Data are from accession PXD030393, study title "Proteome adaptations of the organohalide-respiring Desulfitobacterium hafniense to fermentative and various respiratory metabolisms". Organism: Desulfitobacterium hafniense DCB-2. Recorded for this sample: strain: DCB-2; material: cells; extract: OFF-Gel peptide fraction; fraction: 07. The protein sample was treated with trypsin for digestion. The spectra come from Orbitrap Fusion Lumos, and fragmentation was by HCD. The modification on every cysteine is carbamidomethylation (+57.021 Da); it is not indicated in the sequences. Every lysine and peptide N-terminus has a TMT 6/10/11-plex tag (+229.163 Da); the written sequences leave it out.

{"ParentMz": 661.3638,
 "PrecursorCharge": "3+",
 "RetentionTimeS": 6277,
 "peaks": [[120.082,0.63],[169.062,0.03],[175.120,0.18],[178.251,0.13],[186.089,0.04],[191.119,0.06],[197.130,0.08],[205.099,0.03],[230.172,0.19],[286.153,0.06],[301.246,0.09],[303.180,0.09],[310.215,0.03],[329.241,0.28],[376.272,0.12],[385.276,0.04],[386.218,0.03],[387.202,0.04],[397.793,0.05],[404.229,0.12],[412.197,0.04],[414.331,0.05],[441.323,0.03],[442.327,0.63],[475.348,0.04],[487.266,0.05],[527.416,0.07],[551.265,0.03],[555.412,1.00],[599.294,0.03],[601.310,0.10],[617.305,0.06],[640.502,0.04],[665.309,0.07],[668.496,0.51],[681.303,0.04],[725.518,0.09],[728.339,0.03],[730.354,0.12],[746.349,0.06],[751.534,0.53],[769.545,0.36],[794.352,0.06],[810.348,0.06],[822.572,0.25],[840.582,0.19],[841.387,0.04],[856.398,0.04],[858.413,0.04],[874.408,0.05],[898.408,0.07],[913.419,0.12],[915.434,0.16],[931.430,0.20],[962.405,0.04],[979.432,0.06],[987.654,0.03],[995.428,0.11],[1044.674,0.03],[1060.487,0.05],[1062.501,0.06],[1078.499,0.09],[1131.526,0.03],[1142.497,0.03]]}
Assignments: imm F = 120.082 | y1 = 175.120 | GQ internal = 186.089 | FG internal = 205.099 | whole tag = 230.172 | y2-17 = 286.153 | a1 = 301.246 | y2 = 303.180 | b1 = 329.241 | y3-18 = 386.218 | y3-17 = 387.202 | y3 = 404.229 | a2 = 414.331 | b2 = 442.327 | a3 = 527.416 | b3 = 555.412 | a4 = 640.502 | b4 = 668.496 | y5 = 681.303 | b5-18 = 751.534 | b5 = 769.545 | y6 = 810.348 | b6-18 = 822.572 | b6 = 840.582 | b7 = 987.654 | y8 = 995.428 | b8 = 1044.674 | y9 = 1142.497
First choice: VIILTAFGQENM[+31.9898]TQR - fairly high, 85%; else something unlisted - very low, 15%
Modified residues: dioxidation on M12
Precursor mass error: +9.6 ppm
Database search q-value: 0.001
From protein: Stage 0 sporulation protein A homolog (Dhaf_3481, B8FQ38)
Residues: 81-95
Organism: Desulfitobacterium hafniense
Observed mass: 1981.070 Da
Stretches of unproven order: N11-M12